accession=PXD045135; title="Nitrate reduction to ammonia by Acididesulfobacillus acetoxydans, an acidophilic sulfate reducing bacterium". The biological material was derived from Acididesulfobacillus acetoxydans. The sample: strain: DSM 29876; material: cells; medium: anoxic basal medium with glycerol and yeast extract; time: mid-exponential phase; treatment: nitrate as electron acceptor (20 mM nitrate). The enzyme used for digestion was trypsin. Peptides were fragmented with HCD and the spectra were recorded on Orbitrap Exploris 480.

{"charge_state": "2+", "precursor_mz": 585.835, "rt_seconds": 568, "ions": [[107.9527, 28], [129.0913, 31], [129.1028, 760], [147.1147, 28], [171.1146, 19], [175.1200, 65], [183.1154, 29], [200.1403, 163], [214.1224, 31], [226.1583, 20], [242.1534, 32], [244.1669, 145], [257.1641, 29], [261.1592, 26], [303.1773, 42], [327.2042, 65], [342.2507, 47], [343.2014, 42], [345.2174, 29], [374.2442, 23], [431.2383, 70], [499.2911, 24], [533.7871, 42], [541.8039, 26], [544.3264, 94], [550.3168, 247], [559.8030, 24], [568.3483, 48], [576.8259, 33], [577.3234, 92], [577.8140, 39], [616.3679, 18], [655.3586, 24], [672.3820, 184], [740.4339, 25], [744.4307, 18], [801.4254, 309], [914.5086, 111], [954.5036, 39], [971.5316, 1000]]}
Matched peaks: 175.1200 [y1], 303.1773 [y2], 431.2383 [y3], 544.3264 [y4], 672.3820 [y5], 801.4254 [y6], 914.5086 [y7], 971.5316 [y8], 550.3168 [y9²⁺], 200.1403 [b2], 257.1641 [b3], 499.2911 [b5], 740.4339 [b7], 655.3586 [y5-NH3], 954.5036 [y8-NH3], 541.8039 [y9-NH3²⁺], 183.1154 [b2-NH3], 576.8259 [precursor-H2O²⁺], 577.3234 [precursor-NH3²⁺], 171.1146 [internal-GL], 242.1534 [internal-QL]
Proposed peptide: AKGLEQLQQR
Conf.: secure
PTMs: none
Molecular formula: C49H87N17O16
Monoisotopic mass: 1169.6517 Da
Cleavages seen: 9 of 9
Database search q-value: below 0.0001
Protein match: 2Fe-2S ferredoxin-type iron-sulfur binding domain protein (DEACI_0771, A0A8S0XXD4)
Species: Acididesulfobacillus acetoxydans
Residues whose order the peaks leave open: none